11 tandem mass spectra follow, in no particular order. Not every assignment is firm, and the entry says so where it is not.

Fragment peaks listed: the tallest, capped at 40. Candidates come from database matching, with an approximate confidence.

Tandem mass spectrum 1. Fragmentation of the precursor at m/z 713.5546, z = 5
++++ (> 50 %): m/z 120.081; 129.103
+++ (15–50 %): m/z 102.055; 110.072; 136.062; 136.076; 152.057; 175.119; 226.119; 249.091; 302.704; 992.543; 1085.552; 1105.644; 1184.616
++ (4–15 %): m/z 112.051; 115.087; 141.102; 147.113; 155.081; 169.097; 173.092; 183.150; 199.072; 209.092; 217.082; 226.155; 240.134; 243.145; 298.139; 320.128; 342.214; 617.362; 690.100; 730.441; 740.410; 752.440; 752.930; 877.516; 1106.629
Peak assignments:
147.11,y1
617.36,y7
752.44,y16++
217.08,b2
129.10,y1-H2O
199.07,b2-H2O
298.14,b3-H2O
102.06,a1
110.07,Imm-H
Proposed peptide: ESVAAEKPKS[+79.9663]PAPGHASS[+79.9663]PAPGHASVIKPGVLGSGK selected as M+1
Estimated confidence: 35%
Not ruled out: ESVAAEKPKS[+79.9663]PAPGHAS[+79.9663]SPAPGHASVIKPGVLGSGK selected as M+1 (confidence 10%); ESVAAEKPKSPAPGHAS[+79.9663]S[+79.9663]PAPGHASVIKPGVLGSGK selected as M+1 (confidence 5%)
Measured neutral mass: 3562.737 Da (M+1 peak)

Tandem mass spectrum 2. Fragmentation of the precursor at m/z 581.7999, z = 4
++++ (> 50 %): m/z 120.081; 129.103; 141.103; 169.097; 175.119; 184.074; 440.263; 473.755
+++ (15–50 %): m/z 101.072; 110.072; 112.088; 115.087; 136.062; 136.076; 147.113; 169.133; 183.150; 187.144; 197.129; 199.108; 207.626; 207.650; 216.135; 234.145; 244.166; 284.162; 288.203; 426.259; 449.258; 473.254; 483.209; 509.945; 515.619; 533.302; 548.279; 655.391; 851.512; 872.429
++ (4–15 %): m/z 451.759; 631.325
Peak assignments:
175.12,y1
440.26,y4
655.39,y6
851.51,y8
426.26,y8++
101.07,a1
112.09,Imm-R-NH3
Proposed peptide: QPS[+79.9663]PGKAPETQLGTPVSKPAPR selected as M+1
Estimated confidence: 35%
Not ruled out: QPSPGKAPETQLGT[+79.9663]PVSKPAPR selected as M+1 (confidence 15%); QPSPGKAPET[+79.9663]QLGTPVSKPAPR selected as M+1 (confidence 10%)
Measured neutral mass: 2323.170 Da (M+1 peak)

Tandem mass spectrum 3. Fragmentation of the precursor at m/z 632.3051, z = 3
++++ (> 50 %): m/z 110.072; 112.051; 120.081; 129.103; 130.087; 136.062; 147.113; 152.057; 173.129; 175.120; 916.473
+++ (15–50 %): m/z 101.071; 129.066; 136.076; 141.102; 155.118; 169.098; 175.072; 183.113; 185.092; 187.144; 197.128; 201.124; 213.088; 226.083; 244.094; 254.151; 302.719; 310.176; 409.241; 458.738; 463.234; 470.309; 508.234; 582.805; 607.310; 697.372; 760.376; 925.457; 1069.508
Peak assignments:
147.11,y1
310.18,y2
409.24,y3
916.47,y8
458.74,y8++
129.10,y1-H2O
130.09,y1-NH3
197.13,b2-H2O
187.14,a2
254.15,int GVP
508.23,int PAMHA
101.07,Imm-Q
110.07,Imm-H
136.08,Imm-Y
Proposed peptide: ITS[+79.9663]PSQQGVPAMHAVYK selected as M+1
Estimated confidence: 40%
Not ruled out: IT[+79.9663]SPSQQGVPAMHAVYK selected as M+1 (confidence 30%); ITSPS[+79.9663]QQGVPAMHAVYK selected as M+1 (confidence 5%)
Measured neutral mass: 1893.893 Da (M+1 peak)

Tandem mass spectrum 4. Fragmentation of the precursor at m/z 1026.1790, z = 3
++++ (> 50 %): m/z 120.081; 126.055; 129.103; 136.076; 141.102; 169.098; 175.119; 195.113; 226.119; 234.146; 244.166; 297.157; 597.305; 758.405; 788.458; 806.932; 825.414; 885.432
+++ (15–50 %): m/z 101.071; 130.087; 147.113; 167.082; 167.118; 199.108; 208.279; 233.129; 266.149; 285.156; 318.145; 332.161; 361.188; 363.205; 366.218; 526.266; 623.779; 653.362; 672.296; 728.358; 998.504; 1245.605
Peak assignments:
147.11,y1
234.15,y2
788.46,y8
758.41,y15++
806.93,y16++
129.10,y1-H2O
130.09,y1-NH3
366.22,b4-H3PO4
266.15,int PAP
332.16,int PAY
363.21,int PAPP
526.27,int PPPAY
597.31,int PPPAYA
136.08,Imm-Y
Proposed peptide: KS[+79.9663]PAPPPAYAPAYAPPPAYEAVPTSAVVSK selected as M+2
Estimated confidence: 30%
Not ruled out: KSPAPPPAY[+79.9663]APAYAPPPAYEAVPTSAVVSK selected as M+2 (confidence 25%); KSPAPPPAYAPAY[+79.9663]APPPAYEAVPTSAVVSK selected as M+2 (confidence 5%)
Measured neutral mass: 3075.515 Da (M+2 peak)

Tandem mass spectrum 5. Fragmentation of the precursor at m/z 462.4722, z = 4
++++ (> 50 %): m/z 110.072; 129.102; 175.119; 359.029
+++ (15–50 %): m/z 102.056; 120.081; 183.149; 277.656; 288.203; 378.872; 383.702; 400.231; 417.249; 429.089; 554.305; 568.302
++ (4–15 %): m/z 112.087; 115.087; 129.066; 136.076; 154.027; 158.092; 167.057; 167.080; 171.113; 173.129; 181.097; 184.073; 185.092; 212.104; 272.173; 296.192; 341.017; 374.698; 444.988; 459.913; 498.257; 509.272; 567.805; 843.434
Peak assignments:
175.12,y1
288.20,y2
417.25,y3
554.31,y4
277.66,y4++
158.09,y1-NH3
383.70,b7-H3PO4++
102.06,Imm-E
110.07,Imm-H
112.09,Imm-R-NH3
Proposed peptide: GRERPST[+79.9663]PTTEHELR selected as M+1
Estimated confidence: 60%
Not ruled out: GRERPS[+79.9663]TPTTEHELR selected as M+1 (confidence 25%)
Measured neutral mass: 1845.860 Da (M+1 peak)

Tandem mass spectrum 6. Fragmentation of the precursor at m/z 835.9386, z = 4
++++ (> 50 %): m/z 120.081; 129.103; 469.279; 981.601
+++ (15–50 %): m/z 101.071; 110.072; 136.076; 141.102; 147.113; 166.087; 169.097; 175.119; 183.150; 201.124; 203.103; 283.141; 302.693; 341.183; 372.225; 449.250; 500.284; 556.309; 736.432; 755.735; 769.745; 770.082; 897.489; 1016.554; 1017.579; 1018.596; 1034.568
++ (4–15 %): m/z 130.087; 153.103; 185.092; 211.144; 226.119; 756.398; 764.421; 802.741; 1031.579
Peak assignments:
147.11,y1
372.23,y3
469.28,y4
556.31,y5
897.49,y8
449.25,y8++
129.10,y1-H2O
130.09,y1-NH3
341.18,b4-H3PO4
1016.55,b10-H3PO4
1031.58,b20-H3PO4++
283.14,int PAN
101.07,Imm-Q
Proposed peptide: ASLS[+79.9663]PRPLPDPTSPSRPLPIPANPMLSPPQK selected as M+2
Estimated confidence: 65%
Not ruled out: AS[+79.9663]LSPRPLPDPTSPSRPLPIPANPMLSPPQK selected as M+2 (confidence 15%); ASLSPRPLPDPTS[+79.9663]PSRPLPIPANPMLSPPQK selected as M+2 (confidence 10%)
Measured neutral mass: 3339.725 Da (M+2 peak)

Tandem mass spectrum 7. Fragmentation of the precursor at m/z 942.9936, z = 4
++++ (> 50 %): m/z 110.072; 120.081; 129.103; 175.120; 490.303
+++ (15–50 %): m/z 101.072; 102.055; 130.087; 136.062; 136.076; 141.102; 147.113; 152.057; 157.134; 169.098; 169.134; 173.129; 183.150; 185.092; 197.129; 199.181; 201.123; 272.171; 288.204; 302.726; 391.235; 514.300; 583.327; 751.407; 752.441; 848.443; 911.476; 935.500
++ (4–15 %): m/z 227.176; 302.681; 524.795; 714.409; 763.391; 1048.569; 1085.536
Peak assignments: no assignments
Proposed peptide: none found
Measured neutral mass: 3767.945 Da

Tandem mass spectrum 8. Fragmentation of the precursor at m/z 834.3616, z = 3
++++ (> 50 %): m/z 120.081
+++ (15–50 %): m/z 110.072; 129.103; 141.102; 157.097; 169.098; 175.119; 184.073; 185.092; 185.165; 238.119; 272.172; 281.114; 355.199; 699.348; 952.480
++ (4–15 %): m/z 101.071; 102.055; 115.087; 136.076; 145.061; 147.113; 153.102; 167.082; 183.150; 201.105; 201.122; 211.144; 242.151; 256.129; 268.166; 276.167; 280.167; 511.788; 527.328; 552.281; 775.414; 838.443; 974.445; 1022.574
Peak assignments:
147.11,y1
552.28,y6
699.35,y7
145.06,b2
129.10,y1-H2O
775.41,y16-H3PO4++
238.12,int SPA-H2O
256.13,int SPA
120.08,Imm-F
Proposed peptide: SGS[+79.9663]PAPMGSPARSLT[+79.9663]GSVFGSGGFK selected as M+2
Estimated confidence: 15%
Not ruled out: SGS[+79.9663]PAPMGSPARSLTGS[+79.9663]VFGSGGFK selected as M+2 (confidence 10%); SGSPAPMGS[+79.9663]PARSLT[+79.9663]GSVFGSGGFK selected as M+2 (confidence 10%); SGSPAPMGS[+79.9663]PARSLTGS[+79.9663]VFGSGGFK selected as M+2 (confidence 10%)
Measured neutral mass: 2500.063 Da (M+2 peak)

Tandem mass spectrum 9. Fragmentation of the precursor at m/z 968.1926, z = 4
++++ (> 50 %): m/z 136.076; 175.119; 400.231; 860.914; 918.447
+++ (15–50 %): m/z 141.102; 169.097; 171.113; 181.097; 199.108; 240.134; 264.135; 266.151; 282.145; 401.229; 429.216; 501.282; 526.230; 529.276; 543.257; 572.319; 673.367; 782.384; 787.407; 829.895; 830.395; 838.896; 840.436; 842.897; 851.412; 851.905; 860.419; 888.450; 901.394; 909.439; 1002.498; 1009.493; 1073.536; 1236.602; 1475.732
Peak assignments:
175.12,y1
400.23,y3
501.28,y4
572.32,y5
673.37,y6
787.41,y7
888.45,y8
1002.50,y9
1073.54,y10
1236.60,y11
1475.73,y14
1009.49,y19++
264.14,a3
141.10,int AP-CO
169.10,int AP
171.11,int PT-CO
181.10,int PT-H2O
199.11,int PT
240.13,int PAA
266.15,int PPA
429.22,int PPAY
543.26,int PPAYN
136.08,Imm-Y
Proposed peptide: YGAPTS[+79.9663]PTYAPTPTTYTPPAYNPAAYANTNTATPQR selected as M+2
Estimated confidence: 40%
Not ruled out: YGAPTSPTYAPT[+79.9663]PTTYTPPAYNPAAYANTNTATPQR selected as M+2 (confidence 15%); YGAPT[+79.9663]SPTYAPTPTTYTPPAYNPAAYANTNTATPQR selected as M+2 (confidence 5%); YGAPTSPT[+79.9663]YAPTPTTYTPPAYNPAAYANTNTATPQR selected as M+2 (confidence 5%)
Measured neutral mass: 3868.741 Da (M+2 peak)

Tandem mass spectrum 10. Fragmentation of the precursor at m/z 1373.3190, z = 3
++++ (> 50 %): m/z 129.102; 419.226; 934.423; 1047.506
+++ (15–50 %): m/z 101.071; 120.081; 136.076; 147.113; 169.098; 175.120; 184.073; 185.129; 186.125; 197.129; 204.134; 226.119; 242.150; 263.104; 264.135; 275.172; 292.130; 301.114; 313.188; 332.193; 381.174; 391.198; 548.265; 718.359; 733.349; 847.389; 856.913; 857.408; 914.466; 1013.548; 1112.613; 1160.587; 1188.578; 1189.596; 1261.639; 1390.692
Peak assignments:
147.11,y1
204.13,y2
275.17,y3
332.19,y4
419.23,y5
548.27,y6
733.35,y8
847.39,y9
934.42,y10
1047.51,y11
1160.59,y12
1261.64,y13
1390.69,y14
1189.60,y24++
263.10,b2
718.36,b6
914.47,b8
1013.55,b9
1112.61,b10
129.10,y1-H2O
186.13,y2-H2O
856.91,b16-H3PO4++
185.13,int AL
197.13,int PV
242.15,int IQ
264.14,int QY-CO
292.13,int QY
301.11,int AGGD
313.19,int AIQ
391.20,int QYV
101.07,Imm-Q
120.08,Imm-F
136.08,Imm-Y
857.41,b16-H3PO4++ M+1
Proposed peptide: FDALDRPVVVES[+79.9663]DSEAIQYVAGGDLETILSNGQESGAGK selected as M+1
Estimated confidence: 60%
Not ruled out: FDALDRPVVVESDS[+79.9663]EAIQYVAGGDLETILSNGQESGAGK selected as M+1 (confidence 40%)
Measured neutral mass: 4116.935 Da (M+1 peak)

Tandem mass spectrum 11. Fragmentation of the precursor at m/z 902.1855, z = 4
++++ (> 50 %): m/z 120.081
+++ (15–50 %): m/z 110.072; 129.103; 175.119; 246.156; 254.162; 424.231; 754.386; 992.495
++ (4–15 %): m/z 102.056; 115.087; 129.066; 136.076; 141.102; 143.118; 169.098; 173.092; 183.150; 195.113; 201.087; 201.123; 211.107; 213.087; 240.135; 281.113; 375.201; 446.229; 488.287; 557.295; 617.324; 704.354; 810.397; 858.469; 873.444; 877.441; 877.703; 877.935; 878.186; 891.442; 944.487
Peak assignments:
175.12,y1
246.16,y2
375.20,y3
488.29,y4
617.32,y5
754.39,y6
891.44,y7
446.23,y7++
992.50,y8
704.35,y13++
810.40,y15++
254.16,b2
873.44,y7-H2O
424.23,b4-H3PO4
944.49,b18-H3PO4++
877.44,parent-H3PO4++++
129.07,int GA
173.09,int EA-CO
201.09,int EA
201.12,int TV
213.09,int PD
102.06,Imm-E
110.07,Imm-H
Proposed peptide: RPST[+79.9663]PGGRPIPMTVVEETPDSTGAVTHHEIEAR selected as M+1
Estimated confidence: 55%
Not ruled out: RPS[+79.9663]TPGGRPIPMTVVEETPDSTGAVTHHEIEAR selected as M+1 (confidence 30%)
Measured neutral mass: 3604.713 Da (M+1 peak)

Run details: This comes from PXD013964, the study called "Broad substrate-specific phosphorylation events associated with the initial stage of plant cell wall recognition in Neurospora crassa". The sample comes from Neurospora crassa. Protease: trypsin. Acquisition instrument: Q Exactive.